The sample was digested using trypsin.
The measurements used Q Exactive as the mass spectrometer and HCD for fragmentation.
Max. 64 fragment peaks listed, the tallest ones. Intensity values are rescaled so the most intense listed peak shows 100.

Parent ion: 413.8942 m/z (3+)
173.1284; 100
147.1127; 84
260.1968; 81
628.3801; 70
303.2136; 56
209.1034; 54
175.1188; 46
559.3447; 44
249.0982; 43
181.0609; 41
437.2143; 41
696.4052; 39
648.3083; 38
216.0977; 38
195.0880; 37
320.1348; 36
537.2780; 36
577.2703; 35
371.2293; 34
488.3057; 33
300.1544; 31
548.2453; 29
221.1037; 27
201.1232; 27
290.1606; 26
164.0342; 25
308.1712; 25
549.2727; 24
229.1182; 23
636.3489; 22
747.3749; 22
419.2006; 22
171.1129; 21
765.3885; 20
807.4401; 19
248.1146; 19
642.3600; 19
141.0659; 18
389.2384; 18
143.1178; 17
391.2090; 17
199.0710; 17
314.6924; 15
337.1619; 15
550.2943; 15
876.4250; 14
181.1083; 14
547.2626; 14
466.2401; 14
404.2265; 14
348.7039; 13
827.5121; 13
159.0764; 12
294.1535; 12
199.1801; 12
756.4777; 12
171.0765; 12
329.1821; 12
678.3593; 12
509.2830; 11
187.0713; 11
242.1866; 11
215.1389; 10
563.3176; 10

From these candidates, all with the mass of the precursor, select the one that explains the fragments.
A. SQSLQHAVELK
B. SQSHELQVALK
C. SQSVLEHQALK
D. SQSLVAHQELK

Option: A; peptide: SQSLQHAVELK.

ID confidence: almost certain
Fragment assignments: 147.1127 y1, 260.1968 y2, 559.3447 y5, 437.2143 internal HAVE, 696.4052 y6, 216.0977 b2, 371.2293 y3-H2O, 488.3057 y4, 300.1544 internal AVE, 308.1712 internal HAV, 807.4401 y7-NH3, 389.2384 y3, 199.0710 b2-NH3, 337.1619 internal QHA, 466.2401 internal SLQH, 348.7039 y6^2, 329.1821 internal QSL, 242.1866 y2-H2O